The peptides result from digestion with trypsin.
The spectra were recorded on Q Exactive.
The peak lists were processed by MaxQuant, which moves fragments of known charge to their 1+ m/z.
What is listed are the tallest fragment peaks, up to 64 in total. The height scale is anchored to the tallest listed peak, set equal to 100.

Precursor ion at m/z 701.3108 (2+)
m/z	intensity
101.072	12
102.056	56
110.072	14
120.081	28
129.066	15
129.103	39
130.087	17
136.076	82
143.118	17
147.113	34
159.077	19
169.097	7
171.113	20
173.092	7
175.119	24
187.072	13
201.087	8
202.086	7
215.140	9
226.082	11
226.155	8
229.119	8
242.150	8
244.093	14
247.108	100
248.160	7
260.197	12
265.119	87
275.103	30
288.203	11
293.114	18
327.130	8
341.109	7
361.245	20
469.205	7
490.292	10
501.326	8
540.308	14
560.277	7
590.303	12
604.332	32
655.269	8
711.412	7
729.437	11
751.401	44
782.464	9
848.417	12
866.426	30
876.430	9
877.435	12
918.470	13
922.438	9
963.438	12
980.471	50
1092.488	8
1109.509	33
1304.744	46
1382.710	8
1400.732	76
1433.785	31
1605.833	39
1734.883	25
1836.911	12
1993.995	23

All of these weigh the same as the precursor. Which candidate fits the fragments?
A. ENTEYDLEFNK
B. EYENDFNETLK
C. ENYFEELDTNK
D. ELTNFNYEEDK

B
Matched b and y ions by option: 2 for A, 10 for B, 3 for C and 1 for D.

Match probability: 99%
Fragment matches: 265.12 -> a_2; 136.08 -> imm(Y); 102.06 -> a_1; 980.47 -> y_8; 751.40 -> y_6; 129.10 -> y_1-H2O; 147.11 -> y_1; 1109.51 -> y_9; 604.33 -> y_5; 275.10 -> b_2-H2O; 866.43 -> y_7; 120.08 -> imm(F); 361.25 -> y_3; 293.11 -> b_2; 130.09 -> y_1-NH3; 244.09 -> int EN; 260.20 -> y_2; 963.44 -> y_8-NH3; 848.42 -> y_7-H2O; 226.08 -> int EN-H2O; 490.29 -> y_4; 215.14 -> int TL; 1092.49 -> y_9-NH3